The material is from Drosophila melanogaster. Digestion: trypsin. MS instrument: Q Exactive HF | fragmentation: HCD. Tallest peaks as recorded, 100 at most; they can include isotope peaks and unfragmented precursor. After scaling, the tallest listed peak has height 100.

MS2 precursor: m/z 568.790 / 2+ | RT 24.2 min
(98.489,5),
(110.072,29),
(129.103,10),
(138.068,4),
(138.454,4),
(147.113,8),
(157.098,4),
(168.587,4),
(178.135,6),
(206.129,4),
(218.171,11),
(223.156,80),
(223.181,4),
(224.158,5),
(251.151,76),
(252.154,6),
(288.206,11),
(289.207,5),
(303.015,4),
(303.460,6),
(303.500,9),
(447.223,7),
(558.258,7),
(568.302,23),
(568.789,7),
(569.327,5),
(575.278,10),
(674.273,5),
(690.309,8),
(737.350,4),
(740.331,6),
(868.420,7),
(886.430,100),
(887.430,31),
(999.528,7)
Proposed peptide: HLPVDQGQDK
Estimated confidence: almost certain
Formula: C48H77N15O17
Theoretical neutral mass: 1135.5622 Da
Share of listed intensity explained: 76%
Bonds covered: 6 of 9
Source protein: Secretory 24CD, isoform C (Sec24CD, M9PC99)
Position in protein: 633-642
Species: Drosophila melanogaster
Measured neutral mass: 1135.565 Da
Assignments: 110.072 H immonium, 129.103 y1-H2O+, 147.113 y1+, 223.156 a2+, 224.158 a2+ iso1, 251.151 b2+, 252.154 b2+ iso1, 447.223 y4+, 558.258 y5-NH3+, 568.789 precursor++, 575.278 y5+, 690.309 y6+, 868.420 y8-H2O+, 886.430 y8+, 887.430 y8+ iso1, 999.528 y9+